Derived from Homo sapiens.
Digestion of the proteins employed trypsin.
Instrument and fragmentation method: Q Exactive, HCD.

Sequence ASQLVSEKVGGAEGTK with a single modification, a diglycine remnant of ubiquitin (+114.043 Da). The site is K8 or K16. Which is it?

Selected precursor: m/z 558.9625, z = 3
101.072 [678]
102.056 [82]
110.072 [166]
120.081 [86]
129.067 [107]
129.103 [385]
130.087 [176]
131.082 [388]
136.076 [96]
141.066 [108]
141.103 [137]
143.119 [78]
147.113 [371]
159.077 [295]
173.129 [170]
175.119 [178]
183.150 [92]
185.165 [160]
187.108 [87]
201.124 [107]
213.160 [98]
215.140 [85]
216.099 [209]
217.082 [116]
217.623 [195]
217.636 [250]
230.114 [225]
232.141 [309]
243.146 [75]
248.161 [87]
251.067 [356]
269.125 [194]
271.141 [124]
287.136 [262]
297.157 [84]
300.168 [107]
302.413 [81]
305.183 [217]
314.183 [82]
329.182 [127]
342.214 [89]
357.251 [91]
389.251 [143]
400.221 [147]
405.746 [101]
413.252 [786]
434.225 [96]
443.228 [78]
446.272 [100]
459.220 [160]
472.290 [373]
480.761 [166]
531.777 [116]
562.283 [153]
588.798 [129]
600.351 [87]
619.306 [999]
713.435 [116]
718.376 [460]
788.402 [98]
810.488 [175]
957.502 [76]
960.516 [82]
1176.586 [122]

The modification lies on K8, hence ASQLVSEK[GG]VGGAEGTK. Modification at K8 explains y1 at 147.113, y3 at 305.183 and y8 at 718.376; modification at K16 does not.

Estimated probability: 0.99
Annotation: 101.072 is immonium Q; 102.056 is immonium E; 129.103 is y1-H2O; 130.087 is y1-NH3; 131.082 is a2; 141.066 is b2-H2O; 147.113 is y1; 159.077 is b2; 248.161 is y2; 269.125 is b3-H2O; 287.136 is b3; 305.183 is y3; 329.182 is SQL internal; 400.221 is b4; 434.225 is y4; 459.220 is SEK[GG] internal; 480.761 is y9^2; 562.283 is y6; 588.798 is y11^2; 619.306 is y7; 718.376 is y8; 957.502 is b8; 960.516 is y9; 1176.586 is y11